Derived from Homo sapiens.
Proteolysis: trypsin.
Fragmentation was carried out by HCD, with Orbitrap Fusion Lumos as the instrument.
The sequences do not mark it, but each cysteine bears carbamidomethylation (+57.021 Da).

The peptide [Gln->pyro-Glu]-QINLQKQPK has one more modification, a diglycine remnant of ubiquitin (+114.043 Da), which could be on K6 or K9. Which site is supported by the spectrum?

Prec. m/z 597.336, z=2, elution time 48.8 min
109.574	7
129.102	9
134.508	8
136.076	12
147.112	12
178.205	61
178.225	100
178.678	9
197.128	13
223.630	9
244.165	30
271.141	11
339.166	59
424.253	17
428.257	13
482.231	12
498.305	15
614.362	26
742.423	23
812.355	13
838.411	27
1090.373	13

Compatible with y1 at 147.112 and y2 at 244.165: K6. Not compatible: K9. It is on K6, making the peptide [Gln->pyro-Glu]-QINLQK[GG]QPK.

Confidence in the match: 99%
What each peak is:
147.112 → y1
244.165 → y2
614.362 → y4
742.423 → y5
428.257 → y6²⁺
339.166 → b3
129.102 → y1-H2O
197.128 → a2